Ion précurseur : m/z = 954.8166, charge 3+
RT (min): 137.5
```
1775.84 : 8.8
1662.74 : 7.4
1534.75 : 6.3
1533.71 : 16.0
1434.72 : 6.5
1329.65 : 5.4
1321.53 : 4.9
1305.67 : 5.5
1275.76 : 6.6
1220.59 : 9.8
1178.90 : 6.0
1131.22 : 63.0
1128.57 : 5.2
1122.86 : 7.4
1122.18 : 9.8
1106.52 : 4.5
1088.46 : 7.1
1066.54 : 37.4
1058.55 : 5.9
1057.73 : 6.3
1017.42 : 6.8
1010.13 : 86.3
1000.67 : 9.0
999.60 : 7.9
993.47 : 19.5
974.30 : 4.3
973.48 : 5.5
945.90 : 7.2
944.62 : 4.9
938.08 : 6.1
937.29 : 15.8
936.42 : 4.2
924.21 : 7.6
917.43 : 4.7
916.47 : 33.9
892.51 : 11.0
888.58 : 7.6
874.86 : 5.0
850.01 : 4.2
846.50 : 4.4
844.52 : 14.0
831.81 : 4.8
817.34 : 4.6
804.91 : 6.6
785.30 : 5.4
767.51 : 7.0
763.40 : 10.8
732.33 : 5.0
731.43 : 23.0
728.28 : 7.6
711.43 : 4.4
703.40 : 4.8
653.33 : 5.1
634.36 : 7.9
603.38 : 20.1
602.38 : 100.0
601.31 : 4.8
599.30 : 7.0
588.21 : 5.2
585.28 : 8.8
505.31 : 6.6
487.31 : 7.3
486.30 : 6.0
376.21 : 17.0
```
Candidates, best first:
* (ac)-SQDTEVDMK(tmt)EVELNELEPEK(tmt), confident, 99%
Modified residues: acetylation on the N-terminus, a TMT 6/10/11-plex tag on K9 and a TMT 6/10/11-plex tag on K20; Elemental formula: C116[13C]8H202N26[15N]2O46S; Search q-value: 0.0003; Organism: Homo sapiens
Assigned peaks:
376.21	y1
505.31	y2
602.38	y3
731.43	y4
844.52	y5
973.48	y6
1329.65	y9
817.34	b7
1305.67	b9
653.33	b9(2+)
1434.72	b10
1533.71	b11
767.51	b11(2+)
1662.74	b12
831.81	b12(2+)
1775.84	b13
888.58	b13(2+)
1010.13	b15(2+)
1066.54	b16(2+)
1131.22	b17(2+)
936.42	b14-18(2+)
585.28	b5-18 or y3-17
1122.18	b17-18(2+) or y15-17(2+)
603.38	y3 M+1
732.33	y4 M+1
974.30	y6 M+1
1534.75	b11 M+1

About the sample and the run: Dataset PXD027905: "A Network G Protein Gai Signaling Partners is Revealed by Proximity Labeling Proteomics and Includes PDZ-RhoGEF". Sample organism: Homo sapiens. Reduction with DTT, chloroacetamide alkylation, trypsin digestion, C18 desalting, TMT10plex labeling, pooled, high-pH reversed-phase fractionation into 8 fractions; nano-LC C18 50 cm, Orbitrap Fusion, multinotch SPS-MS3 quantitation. Cleavage enzyme: trypsin. Instrument: Orbitrap Fusion (fragmentation by CID). Fragments were measured at unit resolution, so match them within 0.5 m/z.